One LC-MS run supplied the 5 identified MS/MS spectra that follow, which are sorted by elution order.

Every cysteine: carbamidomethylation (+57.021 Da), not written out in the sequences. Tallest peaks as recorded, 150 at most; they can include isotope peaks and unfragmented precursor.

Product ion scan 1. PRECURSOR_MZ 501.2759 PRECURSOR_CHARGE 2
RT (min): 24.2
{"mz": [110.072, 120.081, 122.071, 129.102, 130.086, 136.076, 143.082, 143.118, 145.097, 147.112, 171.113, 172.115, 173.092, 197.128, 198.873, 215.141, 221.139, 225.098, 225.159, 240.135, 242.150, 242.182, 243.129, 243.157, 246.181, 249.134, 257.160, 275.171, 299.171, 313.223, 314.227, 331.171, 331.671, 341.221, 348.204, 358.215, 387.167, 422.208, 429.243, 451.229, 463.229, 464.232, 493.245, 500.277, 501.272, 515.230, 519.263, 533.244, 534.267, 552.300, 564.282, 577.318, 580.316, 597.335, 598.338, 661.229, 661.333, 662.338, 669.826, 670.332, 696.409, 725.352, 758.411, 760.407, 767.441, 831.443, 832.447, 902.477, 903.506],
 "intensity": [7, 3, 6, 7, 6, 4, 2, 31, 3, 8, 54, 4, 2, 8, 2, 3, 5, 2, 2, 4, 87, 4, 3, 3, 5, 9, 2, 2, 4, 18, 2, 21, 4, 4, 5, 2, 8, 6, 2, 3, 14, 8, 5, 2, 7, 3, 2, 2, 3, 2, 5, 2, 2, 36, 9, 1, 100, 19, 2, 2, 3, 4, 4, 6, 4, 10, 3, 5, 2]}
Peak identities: y(1) = 147.112, y(2) = 275.171, y(3) = 422.208, y(4) = 493.245, y(5) = 564.282, y(6) = 661.333, y(6)^2 = 331.171, y(7) = 760.407, y(8) = 831.443, y(9) = 902.477, b(2) = 171.113, b(3) = 242.150, b(4) = 341.221, y(1)-H2O = 129.102, y(1)-NH3 = 130.086, y(2)-H2O = 257.160, y(4)-CH4SO = 429.243, y(6)-CH4SO = 597.335, y(6)-CH4SO^2 = 299.171, y(7)-CH4SO = 696.409, y(8)-CH4SO = 767.441, a(2) = 143.118, a(4) = 313.223, int AA = 143.082, int VP = 197.128, int PAA = 240.135, int PAAM[+15.9949] = 387.167, int PAAM[+15.9949]Q = 515.230, b(2) isotope = 172.115, a(4) isotope = 314.227, y(6)^2 isotope = 331.671, y(6)-CH4SO isotope = 598.338, y(6) isotope = 662.338, y(8) isotope = 832.447
Suggested sequence: VAAVPAAM[+15.9949]QK
Probability correct: 0.99
Calculated monoisotopic mass: 1000.5376 Da
Mass error: -0.3 ppm
Explained intensity: 79%
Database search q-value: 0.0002
Organism: Ramazzottius varieornatus

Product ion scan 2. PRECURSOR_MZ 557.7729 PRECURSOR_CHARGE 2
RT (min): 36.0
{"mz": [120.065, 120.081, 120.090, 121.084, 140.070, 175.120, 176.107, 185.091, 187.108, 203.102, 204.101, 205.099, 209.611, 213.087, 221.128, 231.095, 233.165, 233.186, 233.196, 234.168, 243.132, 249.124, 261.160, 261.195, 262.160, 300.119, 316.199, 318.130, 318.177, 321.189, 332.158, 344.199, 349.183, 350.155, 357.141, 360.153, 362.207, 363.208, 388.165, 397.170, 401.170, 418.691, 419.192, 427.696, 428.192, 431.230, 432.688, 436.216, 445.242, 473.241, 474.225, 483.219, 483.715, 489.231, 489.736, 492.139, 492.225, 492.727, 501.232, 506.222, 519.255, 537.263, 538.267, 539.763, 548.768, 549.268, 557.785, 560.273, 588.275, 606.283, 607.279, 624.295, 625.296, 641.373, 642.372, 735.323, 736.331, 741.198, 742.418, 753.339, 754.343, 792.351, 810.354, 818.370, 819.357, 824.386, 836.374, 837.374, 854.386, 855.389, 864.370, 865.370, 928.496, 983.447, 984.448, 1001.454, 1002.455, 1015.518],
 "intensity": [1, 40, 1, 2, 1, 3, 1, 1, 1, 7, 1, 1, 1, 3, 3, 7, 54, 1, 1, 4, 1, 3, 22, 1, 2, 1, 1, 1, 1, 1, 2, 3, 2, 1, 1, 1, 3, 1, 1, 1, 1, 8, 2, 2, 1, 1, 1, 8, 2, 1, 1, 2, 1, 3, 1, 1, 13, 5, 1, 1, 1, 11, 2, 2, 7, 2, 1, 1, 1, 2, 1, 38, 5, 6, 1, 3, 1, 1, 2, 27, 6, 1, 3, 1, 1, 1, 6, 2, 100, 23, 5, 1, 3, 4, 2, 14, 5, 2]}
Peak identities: y(1) = 175.120, y(3) = 349.183, y(4) = 436.216, y(5) = 537.263, y(6) = 624.295, y(7) = 753.339, y(8) = 854.386, y(8)^2 = 427.696, y(9) = 1001.454, y(9)^2 = 501.232, b(2) = 261.160, b(3) = 362.207, y(3)-NH3 = 332.158, y(5)-H2O = 519.255, y(6)-H2O = 606.283, y(7)-H2O = 735.323, y(8)-H2O = 836.374, y(8)-H2O^2 = 418.691, y(9)-H2O = 983.447, y(9)-H2O^2 = 492.225, b(3)-H2O = 344.199, b(4)-H2O = 473.241, b(5)-H2O = 560.273, a(2) = 233.165, precursor-H2O^2 = 548.768, int FT-CO = 221.128, int FT = 249.124, int TES-H2O = 300.119, int TES = 318.130, imm. F = 120.081, imm. F isotope = 121.084, a(2) isotope = 234.168, b(3) isotope = 363.208, y(8)-H2O^2 isotope = 419.192, y(9)-H2O^2 isotope = 492.727, y(5) isotope = 538.267, precursor-H2O^2 isotope = 549.268, y(6) isotope = 625.296, y(7)-H2O isotope = 736.331, y(7) isotope = 754.343, y(8)-H2O isotope = 837.374, y(8) isotope = 855.389, y(9)-H2O isotope = 984.448, y(9) isotope = 1002.455
Suggested sequence: LFTESTSSSR
Probability correct: 0.99
Calculated monoisotopic mass: 1113.5302 Da
Mass error: +0.9 ppm
Explained intensity: 84%
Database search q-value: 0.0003
Organism: Ramazzottius varieornatus

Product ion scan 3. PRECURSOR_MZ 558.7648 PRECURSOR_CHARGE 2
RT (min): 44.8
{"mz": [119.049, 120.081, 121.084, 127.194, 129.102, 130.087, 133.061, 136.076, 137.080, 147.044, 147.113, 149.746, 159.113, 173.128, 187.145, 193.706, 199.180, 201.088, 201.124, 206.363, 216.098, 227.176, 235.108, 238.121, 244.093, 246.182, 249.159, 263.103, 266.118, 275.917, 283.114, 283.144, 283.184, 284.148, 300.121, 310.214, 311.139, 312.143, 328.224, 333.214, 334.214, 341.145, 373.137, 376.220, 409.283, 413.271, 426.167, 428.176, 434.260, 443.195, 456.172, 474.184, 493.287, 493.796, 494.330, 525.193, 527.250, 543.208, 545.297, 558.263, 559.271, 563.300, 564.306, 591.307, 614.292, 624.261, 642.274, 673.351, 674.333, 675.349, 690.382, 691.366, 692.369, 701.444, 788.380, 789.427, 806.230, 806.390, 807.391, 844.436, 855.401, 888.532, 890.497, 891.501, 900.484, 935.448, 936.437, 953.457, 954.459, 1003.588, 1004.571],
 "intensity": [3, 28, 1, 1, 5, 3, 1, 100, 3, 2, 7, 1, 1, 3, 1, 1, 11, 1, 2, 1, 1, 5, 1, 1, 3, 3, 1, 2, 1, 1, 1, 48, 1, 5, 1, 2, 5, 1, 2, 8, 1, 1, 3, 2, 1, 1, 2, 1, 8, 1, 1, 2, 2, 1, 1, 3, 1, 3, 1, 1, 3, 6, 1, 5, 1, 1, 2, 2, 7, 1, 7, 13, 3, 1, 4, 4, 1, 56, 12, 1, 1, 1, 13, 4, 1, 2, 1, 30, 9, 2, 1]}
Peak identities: y(1) = 147.113, y(2) = 246.182, y(3) = 333.214, y(4) = 434.260, y(5) = 563.300, y(6) = 691.366, y(7) = 806.390, y(8) = 953.457, b(2) = 311.139, b(3) = 426.167, y(1)-H2O = 129.102, y(1)-NH3 = 130.087, y(5)-H2O = 545.297, y(6)-H2O = 673.351, y(6)-NH3 = 674.333, y(7)-H2O = 788.380, y(8)-H2O = 935.448, y(8)-NH3 = 936.437, a(2) = 283.144, int DQ-CO = 216.098, int FD-CO = 235.108, int DQ = 244.093, int FD = 263.103, int DQE = 373.137, int DQET = 474.184, imm. F = 120.081, imm. Y = 136.076, imm. F isotope = 121.084, imm. Y isotope = 137.080, a(2) isotope = 284.148, b(2) isotope = 312.143, y(3) isotope = 334.214, y(5) isotope = 564.306, y(6) isotope = 692.369, y(7) isotope = 807.391, y(8) isotope = 954.459
Suggested sequence: YFDQETSVK
Probability correct: 0.99
Calculated monoisotopic mass: 1115.5135 Da
Mass error: +1.4 ppm
Explained intensity: 77%
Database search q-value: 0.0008
Organism: Ramazzottius varieornatus

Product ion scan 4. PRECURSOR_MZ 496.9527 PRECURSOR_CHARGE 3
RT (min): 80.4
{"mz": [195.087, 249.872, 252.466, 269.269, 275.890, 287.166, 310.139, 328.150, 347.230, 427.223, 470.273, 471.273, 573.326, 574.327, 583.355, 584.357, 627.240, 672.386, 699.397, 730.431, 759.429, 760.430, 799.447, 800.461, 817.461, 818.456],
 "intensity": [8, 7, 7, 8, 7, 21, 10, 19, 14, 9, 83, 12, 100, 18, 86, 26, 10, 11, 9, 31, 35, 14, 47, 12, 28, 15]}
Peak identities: y(3) = 347.230, y(5) = 573.326, y(5)^2 = 287.166, y(6) = 672.386, y(7) = 759.429, b(4) = 470.273, b(5) = 583.355, b(6) = 730.431, b(7) = 817.461, b(7)-H2O = 799.447, int PET-H2O = 310.139, int PET = 328.150, int VPET = 427.223, b(4) isotope = 471.273, y(5) isotope = 574.327, b(5) isotope = 584.357, y(7) isotope = 760.430
Suggested sequence: RVVDLFSVPETVK
Probability correct: 0.99
Calculated monoisotopic mass: 1487.8348 Da
Mass error: +1.0 ppm
Explained intensity: 87%
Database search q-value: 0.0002
Organism: Ramazzottius varieornatus

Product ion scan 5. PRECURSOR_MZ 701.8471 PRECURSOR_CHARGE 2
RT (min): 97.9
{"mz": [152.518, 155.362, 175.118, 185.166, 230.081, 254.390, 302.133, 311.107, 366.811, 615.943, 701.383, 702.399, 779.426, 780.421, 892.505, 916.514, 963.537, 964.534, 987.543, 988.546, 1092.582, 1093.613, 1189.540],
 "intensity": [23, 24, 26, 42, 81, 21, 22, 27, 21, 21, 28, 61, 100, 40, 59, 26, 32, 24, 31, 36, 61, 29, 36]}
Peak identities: y(1) = 175.118, y(7) = 779.426, y(8) = 892.505, y(9) = 963.537, y(10) = 1092.582, b(2) = 311.107, y(9) isotope = 964.534
Suggested sequence: YM[+15.9949]EAIGVGFLMR
Probability correct: 0.90
Calculated monoisotopic mass: 1401.6785 Da
Mass error: +0.8 ppm
Explained intensity: 38%
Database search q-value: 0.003
Organism: Ramazzottius varieornatus

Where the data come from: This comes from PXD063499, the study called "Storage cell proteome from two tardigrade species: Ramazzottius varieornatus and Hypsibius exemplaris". Species in the dataset: Ramazzottius varieornatus and Hypsibius exemplaris. Storage cells from 100 starved adults per replicate isolated in HBSS, filtered (35 µm), processed with iST kit (lysis, trypsin digestion); nanoLC C18 120 min gradient, Orbitrap Exploris 480 with FAIMS (CV -45/-60), DDA HCD. Recorded for this sample: material: storage cells; treatment: starved 48 h. Peptides were generated by digestion with trypsin. Instrument: Orbitrap Exploris 480, HCD.